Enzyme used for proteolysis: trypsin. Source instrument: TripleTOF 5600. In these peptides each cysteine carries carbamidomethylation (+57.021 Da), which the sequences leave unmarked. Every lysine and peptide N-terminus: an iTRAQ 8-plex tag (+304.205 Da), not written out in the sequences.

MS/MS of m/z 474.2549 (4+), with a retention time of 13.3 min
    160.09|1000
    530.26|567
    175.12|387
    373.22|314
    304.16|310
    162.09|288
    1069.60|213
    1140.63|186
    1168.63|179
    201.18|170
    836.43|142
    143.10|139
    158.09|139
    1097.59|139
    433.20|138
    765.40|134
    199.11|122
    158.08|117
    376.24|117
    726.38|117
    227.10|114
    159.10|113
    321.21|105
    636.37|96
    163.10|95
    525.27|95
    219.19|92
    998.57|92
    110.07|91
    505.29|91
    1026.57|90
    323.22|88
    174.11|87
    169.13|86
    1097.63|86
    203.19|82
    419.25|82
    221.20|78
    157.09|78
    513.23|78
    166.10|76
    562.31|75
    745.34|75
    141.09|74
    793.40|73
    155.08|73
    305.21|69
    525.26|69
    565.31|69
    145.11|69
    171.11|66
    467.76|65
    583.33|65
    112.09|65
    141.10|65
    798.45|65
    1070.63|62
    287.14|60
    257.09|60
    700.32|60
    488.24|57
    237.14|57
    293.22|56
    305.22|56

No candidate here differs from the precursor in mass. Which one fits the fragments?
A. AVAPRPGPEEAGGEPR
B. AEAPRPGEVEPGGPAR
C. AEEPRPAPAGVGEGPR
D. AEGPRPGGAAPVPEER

AEGPRPGGAAPVPEER (D). Count the b and y ions that match: 2 for A, 3 for B, 3 for C and 11 for D.

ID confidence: near certain, 99%
Ions assigned: 175.12 = y1, 304.16 = y2, 433.20 = y3, 530.26 = y4, 726.38 = y6, 376.24 = b1, 505.29 = b2, 562.31 = b3, 1026.57 = b8, 1097.59 = b9, 1168.63 = b10, 158.09 = y1-NH3, 287.14 = y2-NH3, 513.23 = y4-NH3, 798.45 = b5-NH3, 998.57 = a8, 1069.60 = a9, 112.09 = imm. R-NH3